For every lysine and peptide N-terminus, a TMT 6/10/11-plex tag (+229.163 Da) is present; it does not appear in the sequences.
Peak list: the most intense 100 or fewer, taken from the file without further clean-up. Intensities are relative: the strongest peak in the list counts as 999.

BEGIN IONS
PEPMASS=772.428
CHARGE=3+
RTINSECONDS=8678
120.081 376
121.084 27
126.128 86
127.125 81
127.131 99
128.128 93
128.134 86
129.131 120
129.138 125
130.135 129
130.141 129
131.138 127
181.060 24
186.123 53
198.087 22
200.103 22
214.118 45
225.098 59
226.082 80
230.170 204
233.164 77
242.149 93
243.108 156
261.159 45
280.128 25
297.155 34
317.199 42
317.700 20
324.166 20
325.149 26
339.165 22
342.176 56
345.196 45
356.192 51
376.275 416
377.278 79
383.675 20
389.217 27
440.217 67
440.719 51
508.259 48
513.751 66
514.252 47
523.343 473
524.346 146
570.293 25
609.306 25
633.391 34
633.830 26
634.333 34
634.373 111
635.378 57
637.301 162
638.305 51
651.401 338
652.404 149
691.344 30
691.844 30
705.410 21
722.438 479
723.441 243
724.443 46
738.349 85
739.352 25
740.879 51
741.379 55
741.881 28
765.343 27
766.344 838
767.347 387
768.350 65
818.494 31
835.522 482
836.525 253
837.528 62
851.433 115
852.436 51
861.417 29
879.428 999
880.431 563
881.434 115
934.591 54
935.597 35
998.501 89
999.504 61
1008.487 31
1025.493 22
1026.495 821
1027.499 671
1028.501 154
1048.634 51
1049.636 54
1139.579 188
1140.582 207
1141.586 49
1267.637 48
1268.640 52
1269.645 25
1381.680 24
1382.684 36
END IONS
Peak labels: {"376.275": "y1 +K", "523.343": "y2 +F", "651.401": "y3 +Q", "722.438": "y4 +A", "835.522": "y5 +L", "934.591": "y6 +V", "1048.634": "y7 +N", "345.196": "b1 +D", "508.259": "b2 +Y", "637.301": "b3 +E", "766.344": "b4 +E", "879.428": "b5 +I", "1026.495": "b6 +F", "1139.579": "b7 +I", "1267.637": "b8 +Q", "1381.680": "b9 +N", "633.391": "y3-18", "634.373": "y3-17", "705.410": "y4-17", "818.494": "y5-17", "861.417": "b5-18", "1008.487": "b6-18", "317.199": "a1", "609.306": "a3", "738.349": "a4", "851.433": "a5", "998.501": "a6", "186.123": "int(NV-28)", "200.103": "int(AQ)", "214.118": "int(NV)", "233.164": "int(IF-28)", "242.149": "int(IQ)", "243.108": "int(QN)", "261.159": "int(IF)", "342.176": "int(QNV)", "356.192": "int(IQN)", "389.217": "int(FIQ)", "120.081": "immonium F", "230.170": "tag ion", "126.128": "reporter", "127.125": "reporter", "127.131": "reporter", "128.128": "reporter", "128.134": "reporter", "129.131": "reporter", "129.138": "reporter", "130.135": "reporter", "130.141": "reporter", "131.138": "reporter", "121.084": "immonium F M+1", "377.278": "y1 M+1", "524.346": "y2 M+1", "635.378": "y3-17 M+1", "638.305": "b3 M+1", "652.404": "y3 M+1", "723.441": "y4 M+1", "724.443": "y4 M+2", "739.352": "a4 M+1", "767.347": "b4 M+1", "768.350": "b4 M+2", "836.525": "y5 M+1", "837.528": "y5 M+2", "852.436": "a5 M+1", "880.431": "b5 M+1", "881.434": "b5 M+2", "935.597": "y6 M+1", "999.504": "a6 M+1", "1027.499": "b6 M+1", "1028.501": "b6 M+2", "1049.636": "y7 M+1", "1140.582": "b7 M+1", "1141.586": "b7 M+2", "1268.640": "b8 M+1", "1269.645": "b8 M+2", "1382.684": "b9 M+1"}
Assignment: DYEEIFIQNVLAQFK
Assignment confidence: secure
Modified residues: only the fixed ones
Formula: C103[13C]8H169N21[15N]2O30
Matched intensity: 93%
Protein's organism: Drosophila melanogaster
Observed mass: 2314.262 Da

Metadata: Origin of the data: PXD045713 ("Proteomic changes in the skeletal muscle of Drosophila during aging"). Organism: Drosophila melanogaster. Conditions of this sample: run type: fraction series; strain: w1118; material: thorax (skeletal muscle), male; mixed conditions: age 1 week and 8 weeks; fraction: 1. Proteins were subjected to digestion with trypsin. Fragmentation by HCD; spectra measured on Orbitrap Fusion.